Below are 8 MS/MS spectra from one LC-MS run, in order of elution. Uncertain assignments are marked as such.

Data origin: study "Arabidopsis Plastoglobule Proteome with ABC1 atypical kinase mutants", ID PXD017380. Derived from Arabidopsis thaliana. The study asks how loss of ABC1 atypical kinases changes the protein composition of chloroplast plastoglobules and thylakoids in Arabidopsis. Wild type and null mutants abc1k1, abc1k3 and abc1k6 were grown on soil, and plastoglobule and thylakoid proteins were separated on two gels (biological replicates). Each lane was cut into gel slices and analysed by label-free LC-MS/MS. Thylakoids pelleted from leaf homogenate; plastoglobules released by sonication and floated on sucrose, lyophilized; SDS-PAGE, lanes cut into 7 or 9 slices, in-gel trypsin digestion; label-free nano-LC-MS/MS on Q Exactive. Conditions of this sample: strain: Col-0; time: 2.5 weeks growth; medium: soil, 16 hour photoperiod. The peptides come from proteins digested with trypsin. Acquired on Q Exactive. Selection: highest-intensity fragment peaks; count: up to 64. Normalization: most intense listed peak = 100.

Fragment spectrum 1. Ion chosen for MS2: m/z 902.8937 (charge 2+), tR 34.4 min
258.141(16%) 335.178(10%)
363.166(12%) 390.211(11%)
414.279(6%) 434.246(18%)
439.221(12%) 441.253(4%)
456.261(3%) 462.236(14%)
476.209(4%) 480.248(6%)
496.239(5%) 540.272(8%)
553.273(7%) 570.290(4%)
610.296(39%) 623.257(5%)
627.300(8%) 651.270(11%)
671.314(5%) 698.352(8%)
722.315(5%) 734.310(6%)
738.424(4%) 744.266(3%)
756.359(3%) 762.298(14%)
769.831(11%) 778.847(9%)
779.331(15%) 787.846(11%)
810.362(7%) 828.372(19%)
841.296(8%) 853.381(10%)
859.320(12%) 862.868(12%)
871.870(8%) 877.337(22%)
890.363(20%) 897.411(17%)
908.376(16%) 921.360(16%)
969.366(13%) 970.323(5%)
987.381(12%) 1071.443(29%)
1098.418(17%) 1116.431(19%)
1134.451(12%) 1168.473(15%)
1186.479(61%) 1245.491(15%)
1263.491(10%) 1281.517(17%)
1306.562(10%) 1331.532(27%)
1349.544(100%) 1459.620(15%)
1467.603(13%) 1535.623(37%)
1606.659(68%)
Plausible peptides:
#1 EGPPVFEQPEMTYEK and an aluminium ion in place of three protons (+23.958 Da), position not fixed by the fragments (40%)
#2 something unlisted (60%)
Fragment assignments: 258.141 y2-H2O+; 439.221 y3+; 441.253 internal-PPVF; 540.272 y4+; 651.270 b6+; 671.314 y5+; 698.352 internal-PPVFEQ; 762.298 b7-H2O+; 890.363 b8-H2O+; 897.411 y7+; 908.376 b8+; 1134.451 b10+; 1349.544 b12-NH3+

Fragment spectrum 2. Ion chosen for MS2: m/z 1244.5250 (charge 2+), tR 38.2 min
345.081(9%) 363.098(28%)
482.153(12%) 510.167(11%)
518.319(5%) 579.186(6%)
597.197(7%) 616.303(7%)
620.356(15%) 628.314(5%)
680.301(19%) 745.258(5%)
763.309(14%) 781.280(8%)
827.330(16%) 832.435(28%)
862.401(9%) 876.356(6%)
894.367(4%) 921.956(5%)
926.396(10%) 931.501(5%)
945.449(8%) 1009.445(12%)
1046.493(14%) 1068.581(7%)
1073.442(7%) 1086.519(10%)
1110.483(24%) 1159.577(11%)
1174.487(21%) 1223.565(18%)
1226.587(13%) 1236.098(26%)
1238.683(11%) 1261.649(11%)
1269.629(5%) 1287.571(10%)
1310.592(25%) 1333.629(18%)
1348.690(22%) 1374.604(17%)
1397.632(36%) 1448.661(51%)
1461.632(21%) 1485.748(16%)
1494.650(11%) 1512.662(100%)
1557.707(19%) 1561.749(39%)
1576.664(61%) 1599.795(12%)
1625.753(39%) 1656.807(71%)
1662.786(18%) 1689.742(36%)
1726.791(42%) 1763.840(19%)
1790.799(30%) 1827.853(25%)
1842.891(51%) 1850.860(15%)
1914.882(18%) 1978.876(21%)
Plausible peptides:
#1 C[Carbamidomethyl]SDFSTTIDSSLTM[Oxidation]VM[Dioxidation]GDDMVK (55%)
#2 C[Carbamidomethyl]SDFSTTIDSSLTM[Oxidation]VMGDDM[Dioxidation]VK (30%)
#3 something unlisted (15%)
Localization is not certain.
Fragment assignments for the leading candidate: 363.098 b3+; 510.167 b4+; 579.186 b5-H2O+; 597.197 b5+; 781.280 b7-H2O+; 827.330 y7+; 894.367 b8-H2O+; 926.396 y8+; 1073.442 y9+; 1110.483 y10-CH4SO+; 1174.487 y10+; 1223.565 y11-CH4SO+; 1287.571 y11+; 1374.604 y12+; 1397.632 y13-CH4SO+; 1461.632 y13+; 1512.662 y14-CH4SO+; 1576.664 y14+; 1625.753 y15-CH4SO+; 1689.742 y15+; 1726.791 y16-CH4SO+; 1790.799 y16+; 1827.853 y17-CH4SO+; 1914.882 y18-CH4SO+; 1978.876 y18+

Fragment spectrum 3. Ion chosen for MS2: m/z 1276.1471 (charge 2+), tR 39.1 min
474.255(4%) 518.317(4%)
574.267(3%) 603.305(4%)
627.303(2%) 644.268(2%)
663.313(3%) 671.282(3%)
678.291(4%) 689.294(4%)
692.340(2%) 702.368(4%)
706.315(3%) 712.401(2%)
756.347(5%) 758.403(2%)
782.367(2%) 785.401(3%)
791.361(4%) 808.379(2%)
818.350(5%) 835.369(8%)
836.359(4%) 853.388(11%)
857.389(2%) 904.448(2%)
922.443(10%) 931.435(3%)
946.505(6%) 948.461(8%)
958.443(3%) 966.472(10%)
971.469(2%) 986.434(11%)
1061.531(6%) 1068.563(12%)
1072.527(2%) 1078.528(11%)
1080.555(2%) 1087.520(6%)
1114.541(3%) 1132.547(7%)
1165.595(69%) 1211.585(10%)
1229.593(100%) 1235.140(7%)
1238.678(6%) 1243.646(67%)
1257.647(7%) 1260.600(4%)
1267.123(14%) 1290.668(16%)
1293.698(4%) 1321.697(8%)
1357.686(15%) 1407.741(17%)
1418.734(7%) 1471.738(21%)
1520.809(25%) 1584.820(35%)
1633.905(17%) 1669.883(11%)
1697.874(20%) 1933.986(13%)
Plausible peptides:
#1 ASQGTFNFILNKPPWM[Oxidation]VETEPK selected as M+1 (80%)
#2 ASQGTFNFILNKPPW[Oxidation]MVETEPK selected as M+1 (15%)
Localization is not certain.
Fragment assignments for the leading candidate: 474.255 y4+; 574.267 b6-H2O+; 603.305 y5+; 627.303 internal-PPWM[Oxidation]V; 689.294 b7-NH3+; 702.368 y6+; 706.315 b7+; 758.403 b14++; 835.369 b8-H2O+; 836.359 b8-NH3+; 853.388 b8+; 948.461 b9-H2O+; 966.472 b9+; 1061.531 b10-H2O+; 1114.541 y9-H2O+; 1132.547 y9+; 1165.595 y10-CH4SO+; 1211.585 y10-H2O+; 1229.593 y10+; 1243.646 parent-CH4SO++; 1267.123 parent-NH3++; 1293.698 a12+; 1321.697 b12+; 1357.686 y11+; 1407.741 y12-CH4SO+; 1418.734 b13+; 1471.738 y12+; 1520.809 y13-CH4SO+; 1584.820 y13+; 1633.905 y14-CH4SO+; 1697.874 y14+

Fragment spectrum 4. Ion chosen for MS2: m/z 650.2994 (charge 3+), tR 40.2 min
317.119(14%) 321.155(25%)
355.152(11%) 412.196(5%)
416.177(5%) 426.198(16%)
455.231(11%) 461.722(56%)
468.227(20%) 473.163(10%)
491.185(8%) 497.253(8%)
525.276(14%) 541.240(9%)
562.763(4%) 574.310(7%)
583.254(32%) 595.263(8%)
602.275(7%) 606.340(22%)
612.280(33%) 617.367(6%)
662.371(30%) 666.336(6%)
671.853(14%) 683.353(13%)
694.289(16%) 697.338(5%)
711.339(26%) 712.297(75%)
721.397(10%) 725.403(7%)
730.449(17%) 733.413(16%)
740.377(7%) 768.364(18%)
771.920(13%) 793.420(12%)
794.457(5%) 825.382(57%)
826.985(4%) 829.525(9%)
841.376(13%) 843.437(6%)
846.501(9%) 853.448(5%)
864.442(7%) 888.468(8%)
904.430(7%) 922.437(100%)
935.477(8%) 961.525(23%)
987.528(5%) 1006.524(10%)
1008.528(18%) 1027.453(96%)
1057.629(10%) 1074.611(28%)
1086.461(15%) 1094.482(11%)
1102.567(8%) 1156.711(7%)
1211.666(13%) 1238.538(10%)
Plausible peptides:
#1 WPGAEAVGSGDPLEDFC[Propionamide]K (75%)
#2 something unlisted (25%)
Fragment assignments: 321.155 y2+; 412.196 b4+; 426.198 internal-PGAEA; 461.722 y7++; 468.227 y3+; 541.240 b5+; 583.254 y4+; 612.280 b6+; 683.353 a7+; 694.289 y5-H2O+; 711.339 b7+; 712.297 y5+; 740.377 a8+; 768.364 b8+; 825.382 y6+; 904.430 y7-H2O+; 922.437 y7+; 1027.453 b11+; 1094.482 y9+; 1238.538 y11+

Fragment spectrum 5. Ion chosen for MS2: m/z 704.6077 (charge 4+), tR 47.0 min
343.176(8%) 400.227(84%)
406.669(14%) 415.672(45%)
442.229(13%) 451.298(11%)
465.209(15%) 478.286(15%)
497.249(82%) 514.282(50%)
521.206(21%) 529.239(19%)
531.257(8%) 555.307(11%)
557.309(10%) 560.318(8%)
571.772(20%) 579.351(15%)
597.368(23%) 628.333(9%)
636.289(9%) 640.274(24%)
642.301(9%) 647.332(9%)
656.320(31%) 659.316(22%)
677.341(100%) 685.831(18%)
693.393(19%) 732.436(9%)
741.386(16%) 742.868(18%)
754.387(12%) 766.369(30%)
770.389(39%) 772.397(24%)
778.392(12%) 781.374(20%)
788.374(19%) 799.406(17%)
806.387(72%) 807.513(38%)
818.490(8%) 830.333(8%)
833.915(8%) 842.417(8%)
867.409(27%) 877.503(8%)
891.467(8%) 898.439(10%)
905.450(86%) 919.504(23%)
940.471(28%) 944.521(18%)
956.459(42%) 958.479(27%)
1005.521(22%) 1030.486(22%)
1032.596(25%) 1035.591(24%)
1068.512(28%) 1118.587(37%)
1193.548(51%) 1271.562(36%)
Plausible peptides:
#1 DVLNILHNLQGDLVGADVVEYNPQR with an aluminium ion in place of three protons (+23.958 Da) (unlocalised) (40%)
#2 something unlisted (60%)
Fragment assignments: 400.227 y3+; 406.669 y6-H2O++; 415.672 y6++; 442.229 b4+; 465.209 y7++; 497.249 y4-NH3+; 514.282 y4+; 555.307 b5+; 636.289 y11++; 677.341 y5+; 685.831 y12++; 830.333 y6+; 919.504 b8+; 1032.596 b9+; 1271.562 y11+

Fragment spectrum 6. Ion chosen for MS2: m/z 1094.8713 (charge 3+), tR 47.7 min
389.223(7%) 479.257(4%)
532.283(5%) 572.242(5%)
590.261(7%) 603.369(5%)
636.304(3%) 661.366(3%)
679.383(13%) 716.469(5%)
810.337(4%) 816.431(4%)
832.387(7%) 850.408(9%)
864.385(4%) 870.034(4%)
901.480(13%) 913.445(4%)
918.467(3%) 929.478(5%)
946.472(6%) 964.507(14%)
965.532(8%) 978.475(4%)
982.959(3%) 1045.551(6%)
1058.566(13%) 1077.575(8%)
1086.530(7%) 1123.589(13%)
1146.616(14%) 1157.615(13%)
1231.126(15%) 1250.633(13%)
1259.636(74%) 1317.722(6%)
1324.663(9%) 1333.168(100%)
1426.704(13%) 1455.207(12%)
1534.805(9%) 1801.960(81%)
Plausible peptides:
#1 AESSGWFGSEEGEKPGIW[Dioxidation]AVEDSVITLLEK (40%)
#2 something unlisted (60%)
Fragment assignments: 603.369 y5+; 901.480 y16++; 965.532 y17++; 1058.566 y19++; 1146.616 y10+; 1231.126 y22++; 1250.633 y23-H2O++; 1259.636 y23++; 1324.663 y24-NH3++; 1333.168 y24++; 1534.805 y13+; 1801.960 y16+

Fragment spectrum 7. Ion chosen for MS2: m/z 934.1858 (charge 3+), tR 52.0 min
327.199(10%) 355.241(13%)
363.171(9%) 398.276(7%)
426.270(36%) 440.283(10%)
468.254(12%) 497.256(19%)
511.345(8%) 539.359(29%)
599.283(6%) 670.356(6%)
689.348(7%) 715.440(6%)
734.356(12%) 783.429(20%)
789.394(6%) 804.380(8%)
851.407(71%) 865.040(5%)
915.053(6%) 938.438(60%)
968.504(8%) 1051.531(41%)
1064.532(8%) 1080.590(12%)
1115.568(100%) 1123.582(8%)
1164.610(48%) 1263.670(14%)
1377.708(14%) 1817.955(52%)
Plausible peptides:
#1 AVLAALPSIFPQIESVLLSPQEPFPH (90%)
Precursor mass error: +5.2 ppm
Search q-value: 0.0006
Order not shown by the fragments: A1-A4, P7-F10, P11-S15, P20-E22, P23-H26
Fragment assignments: 355.241 b4+; 398.276 a5+; 426.270 b5+; 497.256 y4+; 539.359 b6+; 599.283 internal-PQEPF; 670.356 internal-PSIFPQ; 851.407 y7+; 938.438 y8+; 1051.531 y9+; 1164.610 y10+; 1263.670 y11+; 1817.955 y16+

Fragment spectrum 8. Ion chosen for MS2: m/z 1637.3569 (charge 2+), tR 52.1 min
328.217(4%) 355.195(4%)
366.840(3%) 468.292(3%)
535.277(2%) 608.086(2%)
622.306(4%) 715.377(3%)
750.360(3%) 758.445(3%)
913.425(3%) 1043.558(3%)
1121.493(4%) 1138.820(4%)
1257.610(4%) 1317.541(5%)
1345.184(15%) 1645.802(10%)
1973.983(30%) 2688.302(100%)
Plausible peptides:
#1 TLLVSAPGLGQYVSGAILFEETLYQSTTEGK selected as M+1 (90%)
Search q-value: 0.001
Order not shown by the fragments: T1-L3, V4-A6, P7-V13, S14-I17, L18-L23, T27-K31
Fragment assignments: 328.217 b3+; 535.277 y5+; 622.306 y6+; 750.360 y7+; 913.425 y8+; 1645.802 y14+; 1973.983 y18+; 2688.302 y25+